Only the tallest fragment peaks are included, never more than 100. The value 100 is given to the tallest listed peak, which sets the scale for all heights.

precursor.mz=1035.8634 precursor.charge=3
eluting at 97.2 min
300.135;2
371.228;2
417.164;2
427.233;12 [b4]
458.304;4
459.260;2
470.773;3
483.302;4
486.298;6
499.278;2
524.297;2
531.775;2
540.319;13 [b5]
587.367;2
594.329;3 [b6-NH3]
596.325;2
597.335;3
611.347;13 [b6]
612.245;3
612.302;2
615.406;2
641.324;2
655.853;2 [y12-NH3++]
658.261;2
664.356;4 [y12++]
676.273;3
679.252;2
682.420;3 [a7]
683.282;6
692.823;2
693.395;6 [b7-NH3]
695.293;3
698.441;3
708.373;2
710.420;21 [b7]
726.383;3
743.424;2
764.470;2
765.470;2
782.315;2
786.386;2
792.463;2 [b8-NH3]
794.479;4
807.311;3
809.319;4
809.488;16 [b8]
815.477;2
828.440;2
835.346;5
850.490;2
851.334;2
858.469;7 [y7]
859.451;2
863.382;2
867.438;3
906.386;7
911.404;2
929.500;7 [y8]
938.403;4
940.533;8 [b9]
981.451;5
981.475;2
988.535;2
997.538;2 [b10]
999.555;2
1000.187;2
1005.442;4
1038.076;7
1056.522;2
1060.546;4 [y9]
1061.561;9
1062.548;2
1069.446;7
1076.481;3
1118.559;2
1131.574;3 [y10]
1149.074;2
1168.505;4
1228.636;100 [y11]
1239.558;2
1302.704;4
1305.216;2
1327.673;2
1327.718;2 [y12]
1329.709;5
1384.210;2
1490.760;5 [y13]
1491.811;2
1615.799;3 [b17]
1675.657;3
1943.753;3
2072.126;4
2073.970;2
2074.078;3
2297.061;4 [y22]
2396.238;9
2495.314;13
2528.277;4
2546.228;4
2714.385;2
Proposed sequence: NIAQIAVVMGSC(+71.04)TAGGAYVPAMADENIIVR
Certainty: 90%
Mods: propionamide on C12 | Molecular formula: C133H221N37O42S3 | Calculated monoisotopic mass: 3104.5457 Da | Share of listed intensity explained: 50% | Cleavages seen: 14 of 29 | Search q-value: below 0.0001 | Protein match: Methylcrotonoyl-CoA carboxylase beta chain, mitochondrial (MCCC2, Q9HCC0) | Protein positions: 205-234 | Organism: Homo sapiens | Measured neutral mass: 3104.568 Da | Order not shown by the fragments: N1-Q4, S11-A17, D24-R30

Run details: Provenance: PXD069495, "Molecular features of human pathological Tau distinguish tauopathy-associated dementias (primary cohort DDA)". Sample from Homo sapiens. Pathological Tau was isolated from post-mortem brains of people with different tauopathies (Alzheimer disease, familial AD, chronic traumatic encephalopathy, corticobasal degeneration, Pick's disease, progressive supranuclear palsy, dementia with Lewy bodies) and healthy controls to map disease-specific post-translational modifications. This subset holds data-dependent acquisition runs of sarkosyl-insoluble Tau fractions from Alzheimer disease and chronic traumatic encephalopathy cases. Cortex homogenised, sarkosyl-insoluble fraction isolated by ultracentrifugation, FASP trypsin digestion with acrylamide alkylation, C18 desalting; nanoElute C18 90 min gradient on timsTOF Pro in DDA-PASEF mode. The sample: material: cerebral cortex; clinical group: chronic traumatic encephalopathy; extract: sarkosyl-insoluble fraction. The protein sample was treated with trypsin for digestion. Which instrument? timsTOF Pro.